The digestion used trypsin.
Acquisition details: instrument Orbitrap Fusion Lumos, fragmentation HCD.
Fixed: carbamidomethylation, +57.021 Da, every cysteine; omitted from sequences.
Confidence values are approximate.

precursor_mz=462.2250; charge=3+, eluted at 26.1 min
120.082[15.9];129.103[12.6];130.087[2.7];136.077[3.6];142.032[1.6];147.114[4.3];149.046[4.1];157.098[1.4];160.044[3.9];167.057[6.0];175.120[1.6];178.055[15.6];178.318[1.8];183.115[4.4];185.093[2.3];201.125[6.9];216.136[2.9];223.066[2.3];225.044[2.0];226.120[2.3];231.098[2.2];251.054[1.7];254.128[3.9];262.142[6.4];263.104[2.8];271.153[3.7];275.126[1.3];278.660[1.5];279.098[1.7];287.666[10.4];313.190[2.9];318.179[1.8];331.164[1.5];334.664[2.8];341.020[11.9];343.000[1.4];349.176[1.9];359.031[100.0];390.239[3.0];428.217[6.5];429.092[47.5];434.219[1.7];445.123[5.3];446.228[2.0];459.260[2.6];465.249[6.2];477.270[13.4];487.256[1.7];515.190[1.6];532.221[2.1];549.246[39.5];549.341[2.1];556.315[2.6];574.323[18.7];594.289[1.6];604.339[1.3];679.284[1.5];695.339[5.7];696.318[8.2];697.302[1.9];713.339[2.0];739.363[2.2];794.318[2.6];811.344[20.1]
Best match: NRYDFDPSKDK (prob. 0.99)
Chemical formula: C60H89N17O21
Precursor mass error: +8.1 ppm
Share of listed intensity explained: 42%
Backbone bonds with an ion: 9 of 10
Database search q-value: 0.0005
Ion assignments:
120.082[15.9] Imm-F;129.103[12.6] y1-H2O;130.087[2.7] y1-NH3;136.077[3.6] Imm-Y;142.032[1.6] ?;147.114[4.3] y1;149.046[4.1] ?;157.098[1.4] ?;160.044[3.9] ?;167.057[6.0] ?;175.120[1.6] ?;178.055[15.6] ?;178.318[1.8] ?;183.115[4.4] ?;185.093[2.3] ?;201.125[6.9] ?;216.136[2.9] ?;223.066[2.3] ?;225.044[2.0] ?;226.120[2.3] ?;231.098[2.2] ?;251.054[1.7] ?;254.128[3.9] b2-NH3;262.142[6.4] y2;263.104[2.8] ?;271.153[3.7] b2;275.126[1.3] b4++;278.660[1.5] y5-H2O++;279.098[1.7] ?;287.666[10.4] y5++;313.190[2.9] int(PSK);318.179[1.8] ?;331.164[1.5] int(SKD);334.664[2.8] ?;341.020[11.9] ?;343.000[1.4] ?;349.176[1.9] ?;359.031[100.0] ?;390.239[3.0] y3;428.217[6.5] int(DPSK);429.092[47.5] ?;434.219[1.7] b3;445.123[5.3] ?;446.228[2.0] ?;459.260[2.6] y4-H2O;465.249[6.2] ?;477.270[13.4] y4;487.256[1.7] ?;515.190[1.6] ?;532.221[2.1] b4-NH3;549.246[39.5] b4;549.341[2.1] ?;556.315[2.6] y5-H2O;574.323[18.7] y5;594.289[1.6] ?;604.339[1.3] ?;679.284[1.5] b5-NH3;695.339[5.7] ?;696.318[8.2] b5;697.302[1.9] ?;713.339[2.0] ?;739.363[2.2] ?;794.318[2.6] b6-NH3;811.344[20.1] b6